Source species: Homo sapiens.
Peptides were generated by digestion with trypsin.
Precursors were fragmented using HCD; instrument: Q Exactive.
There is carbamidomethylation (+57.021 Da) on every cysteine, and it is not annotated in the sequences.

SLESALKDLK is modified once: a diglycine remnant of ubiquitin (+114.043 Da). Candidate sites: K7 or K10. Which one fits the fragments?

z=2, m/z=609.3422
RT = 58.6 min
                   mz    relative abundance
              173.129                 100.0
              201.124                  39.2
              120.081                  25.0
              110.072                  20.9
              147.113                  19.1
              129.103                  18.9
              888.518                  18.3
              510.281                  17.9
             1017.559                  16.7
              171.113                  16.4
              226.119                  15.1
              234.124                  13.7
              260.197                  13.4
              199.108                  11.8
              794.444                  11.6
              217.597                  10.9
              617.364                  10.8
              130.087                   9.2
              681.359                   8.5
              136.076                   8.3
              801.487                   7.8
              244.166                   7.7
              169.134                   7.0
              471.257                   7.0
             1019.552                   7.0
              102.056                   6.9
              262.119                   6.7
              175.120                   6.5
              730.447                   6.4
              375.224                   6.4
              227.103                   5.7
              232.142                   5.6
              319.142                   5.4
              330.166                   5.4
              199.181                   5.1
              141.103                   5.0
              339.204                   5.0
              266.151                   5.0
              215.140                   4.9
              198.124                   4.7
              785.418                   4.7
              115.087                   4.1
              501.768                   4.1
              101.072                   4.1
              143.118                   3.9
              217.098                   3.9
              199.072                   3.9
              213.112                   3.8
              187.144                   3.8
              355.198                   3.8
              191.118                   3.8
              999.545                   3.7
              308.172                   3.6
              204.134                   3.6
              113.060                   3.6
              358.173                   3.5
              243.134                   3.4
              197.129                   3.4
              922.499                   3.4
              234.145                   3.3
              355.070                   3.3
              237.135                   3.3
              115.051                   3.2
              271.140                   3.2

Looking at y1 at 147.113, y2 at 260.197 and y3 at 375.224, the match is with K7, not with K10. The modified residue is K7: SLESALK[+114.0429]DLK.

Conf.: high
Fragment assignments:
| m/z | ion |
|---|---|
| 102.056 | immonium E |
| 129.103 | y1-18 |
| 130.087 | y1-17 |
| 147.113 | y1 |
| 173.129 | a2 |
| 201.124 | b2 |
| 215.140 | LE-28 internal |
| 243.134 | LE internal |
| 260.197 | y2 |
| 330.166 | b3 |
| 358.173 | K[+114.0429]D internal |
| 375.224 | y3 |
| 471.257 | LK[+114.0429]D internal |
| 617.364 | y4 |
| 730.447 | y5 |
| 801.487 | y6 |
| 888.518 | y7 |
| 999.545 | y8-18 |
| 1017.559 | y8 |